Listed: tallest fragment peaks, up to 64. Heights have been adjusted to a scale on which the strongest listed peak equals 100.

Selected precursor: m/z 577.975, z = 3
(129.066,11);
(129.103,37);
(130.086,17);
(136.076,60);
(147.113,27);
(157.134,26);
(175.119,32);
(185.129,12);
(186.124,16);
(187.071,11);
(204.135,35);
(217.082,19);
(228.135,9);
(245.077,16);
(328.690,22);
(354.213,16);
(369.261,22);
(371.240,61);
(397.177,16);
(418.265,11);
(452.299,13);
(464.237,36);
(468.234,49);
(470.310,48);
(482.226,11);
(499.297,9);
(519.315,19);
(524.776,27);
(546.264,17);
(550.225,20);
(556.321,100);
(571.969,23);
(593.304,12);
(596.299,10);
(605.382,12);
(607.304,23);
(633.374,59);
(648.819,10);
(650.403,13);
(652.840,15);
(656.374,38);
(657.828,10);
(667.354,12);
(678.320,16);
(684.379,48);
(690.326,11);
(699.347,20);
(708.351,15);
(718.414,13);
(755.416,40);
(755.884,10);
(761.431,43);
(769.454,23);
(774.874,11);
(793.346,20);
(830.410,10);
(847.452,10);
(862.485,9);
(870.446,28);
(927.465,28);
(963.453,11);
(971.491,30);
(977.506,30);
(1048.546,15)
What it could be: {"RLVTYQTDAQGQPVR": 0.99}
PTMs: none; Molecular formula: C74H122N24O24; Calculated monoisotopic mass: 1730.9064 Da; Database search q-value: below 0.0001; From protein: Succinate--CoA ligase [ADP-forming] subunit beta (sucC, Q7N6V5); Protein positions: 80-94; Species: Photorhabdus laumondii; Neutral mass: 1730.903 Da
Ion assignments: imm Y = 136.076, y1 = 175.119, y3^2 = 186.124, int. DA = 187.071, int. TD = 217.082, y3-NH3 = 354.213, b3 = 369.261, y3 = 371.240, b4-H2O = 452.299, b4 = 470.310, y4 = 499.297, b9^2 = 524.776, y5 = 556.321, p-H2O^3 = 571.969, a5 = 605.382, b5 = 633.374, y6-NH3 = 667.354, y6 = 684.379, y7 = 755.416, b6 = 761.431, b7 = 862.485, y8 = 870.446, y9 = 971.491, b8 = 977.506, b9 = 1048.546

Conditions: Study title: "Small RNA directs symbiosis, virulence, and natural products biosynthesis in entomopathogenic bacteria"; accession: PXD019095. The sample is from Photorhabdus laumondii. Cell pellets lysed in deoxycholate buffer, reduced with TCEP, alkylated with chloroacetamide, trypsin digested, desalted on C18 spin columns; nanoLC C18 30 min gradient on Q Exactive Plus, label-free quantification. The digestion used trypsin.